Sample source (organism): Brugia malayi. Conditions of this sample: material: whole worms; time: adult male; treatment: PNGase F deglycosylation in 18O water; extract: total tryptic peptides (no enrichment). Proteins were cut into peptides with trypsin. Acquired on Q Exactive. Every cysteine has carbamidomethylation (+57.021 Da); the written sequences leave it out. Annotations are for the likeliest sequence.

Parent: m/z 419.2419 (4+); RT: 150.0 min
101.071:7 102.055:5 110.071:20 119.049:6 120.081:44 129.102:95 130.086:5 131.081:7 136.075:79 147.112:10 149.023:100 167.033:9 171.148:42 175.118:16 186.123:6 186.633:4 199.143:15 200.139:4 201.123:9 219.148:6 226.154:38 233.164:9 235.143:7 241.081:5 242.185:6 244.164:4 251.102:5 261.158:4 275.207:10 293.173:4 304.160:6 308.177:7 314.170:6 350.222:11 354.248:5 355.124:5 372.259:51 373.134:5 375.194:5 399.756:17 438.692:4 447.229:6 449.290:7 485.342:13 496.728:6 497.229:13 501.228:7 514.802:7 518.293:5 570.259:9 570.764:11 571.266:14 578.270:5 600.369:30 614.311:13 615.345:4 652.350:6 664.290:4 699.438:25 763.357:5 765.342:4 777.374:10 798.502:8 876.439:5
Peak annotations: 101.071 Imm-Q, 102.055 Imm-E, 129.102 y1-H2O, 130.086 y1-NH3, 136.075 Imm-Y, 147.112 y1, 186.633 y3++, 242.185 b2, 275.207 y2, 314.170 int VVD, 350.222 y6++, 354.248 y3-H2O, 355.124 int QED-H2O, 372.259 y3, 373.134 int QED, 399.756 y7++, 449.290 y8++, 485.342 y4, 501.228 int KQED, 600.369 y5, 614.311 b5, 699.438 y6, 777.374 b6, 798.502 y7, 876.439 b7
Best match: LKQEDYVVVDIPKK
Match probability: 99%
Formula: C77H128N18O23 | Calculated monoisotopic mass: 1672.9400 Da | Intensity explained: 48% | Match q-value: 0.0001 | Source protein: BMA-MEV-1 (bma-mev-1, A0A0K0JJQ0) | Protein positions: 175-188 | Species: Brugia malayi | Residues the ladder does not order: L1-K2, Q3-D5